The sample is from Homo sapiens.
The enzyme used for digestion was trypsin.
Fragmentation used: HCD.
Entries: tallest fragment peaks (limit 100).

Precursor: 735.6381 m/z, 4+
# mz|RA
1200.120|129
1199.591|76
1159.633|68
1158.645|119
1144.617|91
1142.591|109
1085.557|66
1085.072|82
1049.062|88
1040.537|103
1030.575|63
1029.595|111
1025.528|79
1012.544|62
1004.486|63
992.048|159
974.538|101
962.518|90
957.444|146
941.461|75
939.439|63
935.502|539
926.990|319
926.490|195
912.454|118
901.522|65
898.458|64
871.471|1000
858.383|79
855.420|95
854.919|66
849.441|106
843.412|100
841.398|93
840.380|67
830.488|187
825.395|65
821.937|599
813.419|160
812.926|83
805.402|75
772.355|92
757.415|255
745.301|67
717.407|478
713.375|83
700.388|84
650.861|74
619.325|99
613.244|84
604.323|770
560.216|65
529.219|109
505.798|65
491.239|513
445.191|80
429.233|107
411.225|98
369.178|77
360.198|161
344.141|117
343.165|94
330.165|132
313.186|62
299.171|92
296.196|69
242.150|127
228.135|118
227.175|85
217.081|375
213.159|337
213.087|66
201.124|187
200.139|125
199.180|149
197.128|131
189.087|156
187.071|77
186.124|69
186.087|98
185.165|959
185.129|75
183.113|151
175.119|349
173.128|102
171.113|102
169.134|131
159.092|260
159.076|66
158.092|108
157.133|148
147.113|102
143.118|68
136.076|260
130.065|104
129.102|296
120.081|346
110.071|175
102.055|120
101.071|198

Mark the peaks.
175.12 is y1 | 360.20 is y3 | 491.24 is y4 | 604.32 is y5 | 717.41 is y6 | 830.49 is y7 | 901.52 is y8 | 1029.60 is y9 | 1144.62 is y10 | 650.86 is y11 2+ | 700.39 is y12 2+ | 757.42 is y13 2+ | 821.94 is y14 2+ | 871.47 is y15 2+ | 935.50 is y16 2+ | 992.05 is y17 2+ | 1049.06 is y18 2+ | 213.16 is b2 | 429.23 is b4 | 843.41 is b8 | 957.44 is b9 | 898.46 is b16 2+ | 158.09 is y1-NH3 | 812.93 is y14-H2O 2+ | 813.42 is y14-NH3 2+ | 926.49 is y16-H2O 2+ | 926.99 is y16-NH3 2+ | 1040.54 is y18-NH3 2+ | 411.23 is b4-H2O | 825.40 is b8-H2O | 939.44 is b9-H2O | 185.17 is a2 | 157.13 is internal AL-CO | 159.08 is internal DA-CO | 185.13 is internal AL | 186.09 is internal AN | 187.07 is internal DA | 189.09 is internal SE-CO | 199.18 is internal LI-CO | 200.14 is internal NL-CO | 217.08 is internal SE | 227.18 is internal LI | 228.14 is internal NL | 242.15 is internal LQ | 299.17 is internal ANL | 313.19 is internal QAL | 330.17 is internal SEL | 445.19 is internal SELD | 101.07 is Q immonium | 102.06 is E immonium

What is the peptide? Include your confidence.
LVSELDDANLQVENVRDQALILMNAR
Posterior probability: 99%